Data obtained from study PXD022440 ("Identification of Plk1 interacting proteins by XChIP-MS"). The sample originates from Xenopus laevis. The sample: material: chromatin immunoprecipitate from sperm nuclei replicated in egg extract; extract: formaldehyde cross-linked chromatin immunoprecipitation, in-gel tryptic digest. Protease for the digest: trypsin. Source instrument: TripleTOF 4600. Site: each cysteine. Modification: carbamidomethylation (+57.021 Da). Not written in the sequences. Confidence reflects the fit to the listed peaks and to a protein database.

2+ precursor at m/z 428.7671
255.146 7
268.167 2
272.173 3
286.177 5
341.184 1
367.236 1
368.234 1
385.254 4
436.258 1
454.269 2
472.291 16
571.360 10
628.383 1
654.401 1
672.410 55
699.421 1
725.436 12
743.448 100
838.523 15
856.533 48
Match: LTAVVTPR, 0.85; else other, 0.15
PTMs: none
Formula: C38H69N11O11
Theoretical neutral mass: 855.5178 Da
Precursor error: +2.2 ppm
Share of listed intensity explained: 71%
Cleavages seen: 4 of 7
Precursor neutral mass: 855.520 Da
Residues whose order the peaks leave open: T2-A3, V5-T6, P7-R8
Fragment ions: 255.146 y2-NH3, 268.167 b3-H2O, 272.173 y2, 286.177 b3, 367.236 b4-H2O, 472.291 y4, 571.360 y5, 725.436 y7-H2O, 743.448 y7, 856.533 prec